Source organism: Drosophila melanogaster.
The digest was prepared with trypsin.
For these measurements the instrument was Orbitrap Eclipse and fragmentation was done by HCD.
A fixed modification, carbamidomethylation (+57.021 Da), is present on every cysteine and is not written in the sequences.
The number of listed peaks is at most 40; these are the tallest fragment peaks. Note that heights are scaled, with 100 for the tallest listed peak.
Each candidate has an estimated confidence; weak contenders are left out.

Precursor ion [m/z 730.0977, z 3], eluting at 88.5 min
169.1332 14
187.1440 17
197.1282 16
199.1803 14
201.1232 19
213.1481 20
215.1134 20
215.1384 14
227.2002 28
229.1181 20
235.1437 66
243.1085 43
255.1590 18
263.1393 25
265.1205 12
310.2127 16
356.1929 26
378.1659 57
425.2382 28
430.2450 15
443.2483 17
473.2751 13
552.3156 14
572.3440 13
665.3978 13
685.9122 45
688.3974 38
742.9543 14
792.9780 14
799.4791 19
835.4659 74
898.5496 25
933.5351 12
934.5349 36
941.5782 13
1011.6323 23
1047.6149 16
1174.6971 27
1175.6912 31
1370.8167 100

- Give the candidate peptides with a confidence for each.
  VYDIITLPVYLVLQKPWK
Reliability: firm, 99%
Close rivals: none close

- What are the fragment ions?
  y3 at 430.25, y6 at 799.48, y7 at 898.55, y8 at 1011.63, y9 at 1174.70, y11 at 1370.82, y11++ at 685.91, y13++ at 792.98, b2 at 263.14, b3 at 378.17, a2 at 235.14, int(PV-CO) at 169.13, int(IT-CO) at 187.14, int(PV) at 197.13, int(DI-CO) at 201.12, int(IT) at 215.14, int(DI) at 229.12, int(LPV) at 310.21, int(DIIT) at 443.25, int(LPVY) at 473.28, int(PVYLV) at 572.34, y9 isotope at 1175.69

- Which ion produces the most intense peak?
  The ion y11 accounts for m/z 1370.8167: the last 11 residues (PVYLVLQKPWK), charge 1+.